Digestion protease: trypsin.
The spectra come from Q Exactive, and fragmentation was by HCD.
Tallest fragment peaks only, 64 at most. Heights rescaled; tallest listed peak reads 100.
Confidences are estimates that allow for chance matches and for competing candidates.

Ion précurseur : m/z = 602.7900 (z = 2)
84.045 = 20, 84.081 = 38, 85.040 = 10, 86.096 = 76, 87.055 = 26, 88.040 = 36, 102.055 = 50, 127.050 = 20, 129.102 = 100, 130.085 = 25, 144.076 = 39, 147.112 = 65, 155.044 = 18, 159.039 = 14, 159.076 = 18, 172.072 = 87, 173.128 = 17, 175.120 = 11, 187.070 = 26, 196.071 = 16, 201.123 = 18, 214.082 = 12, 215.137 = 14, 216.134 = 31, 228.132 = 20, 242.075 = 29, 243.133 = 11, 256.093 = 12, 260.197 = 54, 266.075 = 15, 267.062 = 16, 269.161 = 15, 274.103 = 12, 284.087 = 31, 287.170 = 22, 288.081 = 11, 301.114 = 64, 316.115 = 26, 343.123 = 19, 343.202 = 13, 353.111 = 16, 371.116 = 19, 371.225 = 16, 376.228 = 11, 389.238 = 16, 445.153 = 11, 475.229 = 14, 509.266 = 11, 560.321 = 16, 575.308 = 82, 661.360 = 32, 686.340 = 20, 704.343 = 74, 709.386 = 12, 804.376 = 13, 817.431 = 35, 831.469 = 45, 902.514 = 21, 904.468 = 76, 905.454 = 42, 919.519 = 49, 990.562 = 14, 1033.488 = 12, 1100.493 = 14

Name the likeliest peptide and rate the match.
1. NGESLEGEEIK 90%

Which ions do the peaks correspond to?
84.045 E-H2O immonium; 84.081 K-NH3 immonium; 86.096 L/I immonium; 87.055 a1; 102.055 E immonium; 129.102 y1-H2O; 130.085 y1-NH3; 144.076 a2; 147.112 y1; 155.044 b2-NH3; 159.076 int GE-CO; 172.072 b2; 173.128 int SL-CO; 187.070 int GE; 201.123 int SL; 215.137 int LE-CO; 243.133 int LE; 256.093 int GES-H2O; 260.197 y2; 274.103 int GES; 284.087 b3-NH3; 301.114 b3; 316.115 int EGE; 371.116 b4-NH3; 371.225 y3-H2O; 389.238 y3; 445.153 int EGEE; 575.308 y5; 686.340 y6-H2O; 704.343 y6; 817.431 y7; 904.468 y8; 1033.488 y9

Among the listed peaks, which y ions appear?
y1, y2, y3, y5, y6, y7, y8 and y9.